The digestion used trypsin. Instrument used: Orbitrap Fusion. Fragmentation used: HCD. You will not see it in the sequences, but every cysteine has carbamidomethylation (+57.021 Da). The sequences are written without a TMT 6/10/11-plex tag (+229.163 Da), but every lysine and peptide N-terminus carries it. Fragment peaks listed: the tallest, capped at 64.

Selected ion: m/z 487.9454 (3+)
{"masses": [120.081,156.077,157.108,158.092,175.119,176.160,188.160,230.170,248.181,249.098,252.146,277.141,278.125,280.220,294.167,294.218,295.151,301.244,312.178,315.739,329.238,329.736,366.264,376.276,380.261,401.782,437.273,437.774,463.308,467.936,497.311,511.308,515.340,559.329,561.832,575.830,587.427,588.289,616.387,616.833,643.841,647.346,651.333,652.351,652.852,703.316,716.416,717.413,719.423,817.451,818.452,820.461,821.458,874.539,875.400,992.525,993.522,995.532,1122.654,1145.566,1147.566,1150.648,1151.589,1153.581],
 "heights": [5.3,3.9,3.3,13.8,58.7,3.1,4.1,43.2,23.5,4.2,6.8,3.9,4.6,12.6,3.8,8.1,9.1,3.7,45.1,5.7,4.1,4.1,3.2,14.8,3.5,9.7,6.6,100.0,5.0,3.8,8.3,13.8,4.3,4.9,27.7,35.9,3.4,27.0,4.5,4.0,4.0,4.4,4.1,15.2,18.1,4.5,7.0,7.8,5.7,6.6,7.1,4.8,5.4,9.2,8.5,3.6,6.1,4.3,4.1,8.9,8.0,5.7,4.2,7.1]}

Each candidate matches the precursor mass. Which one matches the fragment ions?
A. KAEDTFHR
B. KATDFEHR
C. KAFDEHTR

Choice B, KATDFEHR. The counts of b and y ions that match are 8 for A, 14 for B and 5 for C.

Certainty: near certain, 99%
Fragment assignments: 120.08: imm(F), 157.11: y1-H2O, 158.09: y1-NH3, 175.12: y1, 230.17: tag ion, 294.17: y2-H2O, 294.22: b1(2+), 295.15: y2-NH3, 312.18: y2, 329.74: b2(2+), 380.26: b3(2+), 437.77: b4(2+), 511.31: b5(2+), 575.83: b6(2+), 587.43: b1, 588.29: y4, 703.32: y5, 874.54: b4, 875.40: y7, 1122.65: a6, 1150.65: b6